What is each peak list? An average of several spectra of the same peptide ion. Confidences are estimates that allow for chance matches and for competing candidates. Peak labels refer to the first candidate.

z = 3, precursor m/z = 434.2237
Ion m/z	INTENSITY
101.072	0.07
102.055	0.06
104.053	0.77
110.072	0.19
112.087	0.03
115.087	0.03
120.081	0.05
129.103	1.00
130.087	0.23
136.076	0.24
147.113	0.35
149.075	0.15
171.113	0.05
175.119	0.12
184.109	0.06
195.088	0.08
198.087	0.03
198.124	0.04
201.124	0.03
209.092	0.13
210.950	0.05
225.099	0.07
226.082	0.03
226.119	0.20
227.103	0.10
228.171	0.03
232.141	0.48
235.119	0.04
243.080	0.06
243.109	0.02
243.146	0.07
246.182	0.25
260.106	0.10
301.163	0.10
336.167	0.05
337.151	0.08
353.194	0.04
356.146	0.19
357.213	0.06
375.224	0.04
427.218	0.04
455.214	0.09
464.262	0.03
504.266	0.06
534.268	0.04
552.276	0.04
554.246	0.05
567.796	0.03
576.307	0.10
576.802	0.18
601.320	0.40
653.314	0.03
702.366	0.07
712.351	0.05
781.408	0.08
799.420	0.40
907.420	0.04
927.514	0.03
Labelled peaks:
| m/z | ion |
|---|---|
| 129.103 | y1-18 |
| 104.053 | imm(M) |
| 799.420 | y7 |
| 601.320 | y5 |
| 147.113 | y1 |
| 246.182 | y2 |
| 130.087 | y1-17 |
| 356.146 | internal PEE |
| 576.802 | y10-17(2+) |
| 209.092 | internal PE-18 |
| 301.163 | y5(2+) |
| 576.307 | y10-18(2+) |
| 260.106 | b2 |
| 227.103 | internal PE |
| 455.214 | b8-17(2+) |
| 781.408 | y7-18 |
| 243.146 | internal NK |
| 101.072 | imm(Q) |
| 702.366 | y6 |
| 243.080 | b2-17 |
| 357.213 | y3-18 |
| 102.055 | imm(E) |
| 504.266 | y4 |
| 554.246 | internal PTPEE |
| 375.224 | y3 |
| 228.171 | y2-18 |
| 464.262 | y8(2+) |
| 653.314 | internal PTPEEV |
| 927.514 | y8 |
| 243.109 | b4-17(2+) |
Potential peptides: {"MQNKPTPEEVK": "99%"}
Modified residues: none
Molecular formula: C55H93N15O19S
Monoisotopic mass: 1299.6493 Da

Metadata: The sample under study is from Escherichia coli. The method of fragmentation was HCD.